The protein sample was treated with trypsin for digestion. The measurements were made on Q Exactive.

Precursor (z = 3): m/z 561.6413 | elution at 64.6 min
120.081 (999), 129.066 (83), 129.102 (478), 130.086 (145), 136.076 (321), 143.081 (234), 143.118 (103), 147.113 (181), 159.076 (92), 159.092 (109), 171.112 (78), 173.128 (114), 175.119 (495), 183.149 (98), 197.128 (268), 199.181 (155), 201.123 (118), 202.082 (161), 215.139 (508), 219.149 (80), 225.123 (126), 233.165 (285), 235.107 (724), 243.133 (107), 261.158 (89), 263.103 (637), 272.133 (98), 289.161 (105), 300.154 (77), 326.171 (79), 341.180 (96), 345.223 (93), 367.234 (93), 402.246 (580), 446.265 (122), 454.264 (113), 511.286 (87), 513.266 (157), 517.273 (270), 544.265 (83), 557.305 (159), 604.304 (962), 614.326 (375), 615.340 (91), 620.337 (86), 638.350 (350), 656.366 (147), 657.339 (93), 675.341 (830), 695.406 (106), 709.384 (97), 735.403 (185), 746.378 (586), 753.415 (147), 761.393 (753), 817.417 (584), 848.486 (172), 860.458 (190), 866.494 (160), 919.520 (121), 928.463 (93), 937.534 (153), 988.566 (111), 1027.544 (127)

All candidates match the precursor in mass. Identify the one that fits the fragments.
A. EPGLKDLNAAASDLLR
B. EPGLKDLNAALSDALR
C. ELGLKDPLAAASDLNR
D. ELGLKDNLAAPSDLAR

C
Count the b and y ions that match: 2 for A, 2 for B, 15 for C and 5 for D.

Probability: 99%
Peak labels:
175.119	y1+
289.161	y2+
402.246	y3+
517.273	y4+
604.304	y5+
675.341	y6+
746.378	y7+
817.417	y8+
1027.544	y10+
243.133	b2+
300.154	b3+
656.366	b6+
753.415	b7+
866.494	b8+
937.534	b9+
272.133	y2-NH3+
225.123	b2-H2O+
638.350	b6-H2O+
735.403	b7-H2O+
848.486	b8-H2O+
919.520	b9-H2O+
215.139	a2+
143.081	internal AA
143.118	internal LG-CO
159.076	internal AS
171.112	internal LG
326.171	internal DPL
341.180	internal KDP
454.264	internal LKDP
511.286	internal PLAAAS